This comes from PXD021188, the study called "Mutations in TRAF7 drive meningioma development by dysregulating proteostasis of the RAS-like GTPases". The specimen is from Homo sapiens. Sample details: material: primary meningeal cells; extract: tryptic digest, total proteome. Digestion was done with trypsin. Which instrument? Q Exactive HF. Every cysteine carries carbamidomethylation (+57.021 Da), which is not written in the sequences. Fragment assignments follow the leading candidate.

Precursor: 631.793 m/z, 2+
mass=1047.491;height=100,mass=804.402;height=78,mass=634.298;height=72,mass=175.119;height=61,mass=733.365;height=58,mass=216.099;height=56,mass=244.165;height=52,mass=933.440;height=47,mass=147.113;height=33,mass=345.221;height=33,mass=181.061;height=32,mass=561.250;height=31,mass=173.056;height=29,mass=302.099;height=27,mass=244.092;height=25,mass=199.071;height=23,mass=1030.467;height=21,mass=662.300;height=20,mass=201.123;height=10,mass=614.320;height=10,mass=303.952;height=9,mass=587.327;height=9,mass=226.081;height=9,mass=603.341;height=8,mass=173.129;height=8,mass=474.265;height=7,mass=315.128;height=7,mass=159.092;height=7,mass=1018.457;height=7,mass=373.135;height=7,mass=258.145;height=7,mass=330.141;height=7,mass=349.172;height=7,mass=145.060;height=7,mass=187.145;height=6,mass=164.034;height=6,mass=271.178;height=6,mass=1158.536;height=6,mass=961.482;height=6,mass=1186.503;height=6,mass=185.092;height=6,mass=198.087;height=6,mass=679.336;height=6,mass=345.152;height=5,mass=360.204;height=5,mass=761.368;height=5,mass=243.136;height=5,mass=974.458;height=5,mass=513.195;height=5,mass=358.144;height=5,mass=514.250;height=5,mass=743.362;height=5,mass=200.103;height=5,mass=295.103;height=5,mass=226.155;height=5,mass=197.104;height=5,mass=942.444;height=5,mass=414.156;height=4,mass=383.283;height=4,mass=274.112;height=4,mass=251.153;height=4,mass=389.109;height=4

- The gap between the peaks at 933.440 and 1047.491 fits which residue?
  The spacing comes out at 114.051. That corresponds to asparagine (N), residue mass 114.043.

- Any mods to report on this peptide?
  No, nothing to report.

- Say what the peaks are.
  y1 (175.119) | y3 (345.221) | y4 (474.265) | y5 (634.298) | y6 (733.365) | y7 (804.402) | y8 (933.440) | y9 (1047.491) | b2 (216.099) | b3 (330.141) | y2-NH3 (271.178) | y9-NH3 (1030.467) | y10-NH3 (1158.536) | b2-H2O (198.087) | b2-NH3 (199.071) | b5-NH3 (513.195) | int. NE-H2O (226.081) | int. NE (244.092) | int. NEA (315.128)

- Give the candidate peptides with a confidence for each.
  - SQNEAVCEGLR [99%]

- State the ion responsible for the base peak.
  The identity of the m/z 1047.491 peak is y9: the last 9 residues (NEAVCEGLR), charge 1+.

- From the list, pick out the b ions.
  b2 and b3.